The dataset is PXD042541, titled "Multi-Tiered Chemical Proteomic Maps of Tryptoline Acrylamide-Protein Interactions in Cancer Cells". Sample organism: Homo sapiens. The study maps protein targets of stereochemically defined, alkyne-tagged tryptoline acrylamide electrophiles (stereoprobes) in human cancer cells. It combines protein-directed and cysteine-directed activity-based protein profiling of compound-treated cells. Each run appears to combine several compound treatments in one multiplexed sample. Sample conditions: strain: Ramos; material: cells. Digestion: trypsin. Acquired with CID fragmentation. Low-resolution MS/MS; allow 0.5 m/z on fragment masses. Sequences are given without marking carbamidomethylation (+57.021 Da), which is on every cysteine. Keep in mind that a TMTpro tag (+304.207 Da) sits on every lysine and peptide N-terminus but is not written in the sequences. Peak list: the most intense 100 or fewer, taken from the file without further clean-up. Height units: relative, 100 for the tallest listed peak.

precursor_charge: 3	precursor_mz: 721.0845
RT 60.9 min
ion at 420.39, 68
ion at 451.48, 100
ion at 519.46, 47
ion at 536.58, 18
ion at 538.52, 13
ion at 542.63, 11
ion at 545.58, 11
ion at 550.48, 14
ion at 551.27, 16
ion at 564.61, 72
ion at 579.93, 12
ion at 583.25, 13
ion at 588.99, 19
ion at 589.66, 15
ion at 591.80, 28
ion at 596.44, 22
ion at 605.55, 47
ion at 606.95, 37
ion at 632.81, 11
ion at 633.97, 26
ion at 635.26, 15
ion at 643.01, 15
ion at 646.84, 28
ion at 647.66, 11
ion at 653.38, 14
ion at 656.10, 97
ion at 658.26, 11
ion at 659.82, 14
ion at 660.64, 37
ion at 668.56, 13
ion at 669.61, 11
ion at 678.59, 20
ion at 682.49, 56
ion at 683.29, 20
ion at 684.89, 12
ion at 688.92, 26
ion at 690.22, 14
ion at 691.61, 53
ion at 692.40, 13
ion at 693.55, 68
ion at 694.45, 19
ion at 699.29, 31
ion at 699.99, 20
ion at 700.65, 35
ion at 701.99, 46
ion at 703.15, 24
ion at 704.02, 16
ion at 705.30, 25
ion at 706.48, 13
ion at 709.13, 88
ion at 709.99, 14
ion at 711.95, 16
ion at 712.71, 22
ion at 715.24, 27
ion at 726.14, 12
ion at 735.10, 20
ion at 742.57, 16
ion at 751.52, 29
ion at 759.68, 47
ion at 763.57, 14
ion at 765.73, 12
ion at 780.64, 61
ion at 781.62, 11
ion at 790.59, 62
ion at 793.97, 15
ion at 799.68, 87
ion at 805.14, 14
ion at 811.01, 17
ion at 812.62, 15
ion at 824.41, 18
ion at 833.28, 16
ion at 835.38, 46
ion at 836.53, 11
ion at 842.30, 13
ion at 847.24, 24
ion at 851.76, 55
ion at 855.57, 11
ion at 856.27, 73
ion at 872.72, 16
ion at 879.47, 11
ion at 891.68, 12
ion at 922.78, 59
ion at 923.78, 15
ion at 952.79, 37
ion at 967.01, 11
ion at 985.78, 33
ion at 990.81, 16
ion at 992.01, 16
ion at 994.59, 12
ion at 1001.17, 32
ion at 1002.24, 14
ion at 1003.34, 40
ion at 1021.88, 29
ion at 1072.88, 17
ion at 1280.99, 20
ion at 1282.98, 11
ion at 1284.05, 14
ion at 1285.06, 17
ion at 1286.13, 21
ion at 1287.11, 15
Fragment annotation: 451.48 y1 | 656.10 b9++ | 799.68 b12++ | 856.27 b13++ | 564.61 y2 | 693.55 y3 | 780.64 y4 | 851.76 y5 | 691.61 b10++ | 759.68 b4 | 605.55 b8++ | 701.99 y10++ | 952.79 y6 | 660.64 b3 | 985.78 b6 | 751.52 y11++ | 735.10 b11++ | 694.45 y3 13C | 588.99 y8++ | 1072.88 b7 | 872.72 y13++ | 545.58 y7++ | 781.62 y4 13C
Peptide call: ILEVPESHTASELK (prob. 99%)
PTMs: only the fixed ones; Theoretical neutral mass: 2160.2287 Da; Precursor mass error: +1.4 ppm; Explained intensity: 39%; Cleavages seen: 11 of 13; From protein: Meiosis regulator and mRNA stability factor 1 (MARF1, Q9Y4F3); Protein's organism: Homo sapiens; Precursor neutral mass: 2160.232 Da; Order taken from the database: L2-E3, P5-E6